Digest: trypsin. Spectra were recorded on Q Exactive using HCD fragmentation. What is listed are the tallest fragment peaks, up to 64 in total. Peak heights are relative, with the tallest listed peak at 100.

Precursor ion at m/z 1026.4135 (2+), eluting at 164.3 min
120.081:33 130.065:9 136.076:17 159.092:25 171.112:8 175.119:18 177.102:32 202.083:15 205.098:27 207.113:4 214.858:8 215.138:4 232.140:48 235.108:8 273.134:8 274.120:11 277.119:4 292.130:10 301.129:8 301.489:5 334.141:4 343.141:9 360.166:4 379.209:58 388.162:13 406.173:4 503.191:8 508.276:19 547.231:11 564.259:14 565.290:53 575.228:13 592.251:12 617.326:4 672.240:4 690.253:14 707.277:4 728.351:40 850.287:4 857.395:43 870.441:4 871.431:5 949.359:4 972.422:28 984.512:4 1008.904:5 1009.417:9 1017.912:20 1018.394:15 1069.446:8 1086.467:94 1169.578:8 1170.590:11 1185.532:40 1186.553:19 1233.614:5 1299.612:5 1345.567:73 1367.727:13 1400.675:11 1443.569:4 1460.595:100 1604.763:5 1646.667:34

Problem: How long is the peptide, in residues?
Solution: Residues: 16.

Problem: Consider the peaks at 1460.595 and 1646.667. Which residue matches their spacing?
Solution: The residue matching the gap of 186.072 is tryptophan (W), residue mass 186.079.

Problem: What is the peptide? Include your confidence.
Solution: GFSNWDC(cam)VNDEYWFGR (90%)

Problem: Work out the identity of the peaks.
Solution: 175.119 y1, 232.140 y2, 379.209 y3, 565.290 y4, 728.351 y5, 857.395 y6, 972.422 y7, 1086.467 y8, 1185.532 y9, 1345.567 y10, 1460.595 y11, 1646.667 y12, 205.098 b2, 292.130 b3, 406.173 b4, 592.251 b5, 707.277 b6, 1069.446 y8-NH3, 1443.569 y11-NH3, 274.120 b3-H2O, 388.162 b4-H2O, 575.228 b5-NH3, 690.253 b6-NH3, 850.287 b7-NH3, 949.359 b8-NH3, 177.102 a2, 564.259 a5, 1017.912 precursor-NH3(2+), 202.083 SN internal, 207.113 FS-CO internal, 235.108 FS internal, 273.134 NW-CO internal, 301.129 NW internal, 503.191 SNWD internal, 120.081 imm F, 136.076 imm Y, 159.092 imm W

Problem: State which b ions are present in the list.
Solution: b2, b3, b4, b5 and b6.